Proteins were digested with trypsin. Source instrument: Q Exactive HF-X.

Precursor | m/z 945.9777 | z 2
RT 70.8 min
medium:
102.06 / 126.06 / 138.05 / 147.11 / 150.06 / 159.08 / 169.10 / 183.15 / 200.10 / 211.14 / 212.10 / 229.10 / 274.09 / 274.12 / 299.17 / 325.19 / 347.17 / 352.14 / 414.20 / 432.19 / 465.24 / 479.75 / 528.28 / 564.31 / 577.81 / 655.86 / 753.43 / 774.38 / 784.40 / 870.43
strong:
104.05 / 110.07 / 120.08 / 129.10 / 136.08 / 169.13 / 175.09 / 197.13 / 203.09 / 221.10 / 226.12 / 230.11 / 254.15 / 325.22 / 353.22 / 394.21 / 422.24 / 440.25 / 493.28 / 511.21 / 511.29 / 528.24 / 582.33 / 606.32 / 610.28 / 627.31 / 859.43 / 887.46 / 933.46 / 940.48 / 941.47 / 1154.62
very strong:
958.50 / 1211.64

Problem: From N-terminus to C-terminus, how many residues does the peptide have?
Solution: It contains 20 residues.

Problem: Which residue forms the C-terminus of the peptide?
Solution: Residue: methionine (M).

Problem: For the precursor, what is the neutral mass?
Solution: Mass (neutral) 1889.941 Da, computed as (m/z − 1.00728) × 2.

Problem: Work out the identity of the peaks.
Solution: b10 (958.50); b13 (1211.64); imm. F (120.08); int(PVG) (254.15); a2 (129.10); b9 (887.46); int(PVGV) (353.22); b7 (627.31); y2-H2O (203.09); b7-NH3 (610.28); y2 (221.10); b6-NH3 (511.21); imm. M (104.05); b10-NH3 (941.47); int(PV) (197.13); int(PVGVS) (440.25); b6 (528.24); y10 (933.46); int(PV-CO) (169.13); int(SAA) (230.11); int(PVGVSA) (511.29); b12 (1154.62); b10-H2O (940.48); int(GAA) (200.10); b9-NH3 (870.43); int(SA) (159.08); int(AP) (169.10); y1 (150.06); b4 (299.17); b8 (774.38); int(APVG) (325.19); b5 (414.20); y3 (352.14); int(SAA-H2O) (212.10); int(AAM) (274.12)

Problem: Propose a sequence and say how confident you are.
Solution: VGAADNVFLAPVGVSAAMAM
Conf.: 0.99

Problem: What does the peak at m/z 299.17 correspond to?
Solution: The peak at m/z 299.17 is the ion b4, which here means the first 4 residues (VGAA), charge 1+.

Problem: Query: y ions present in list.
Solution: y1, y2, y3 and y10.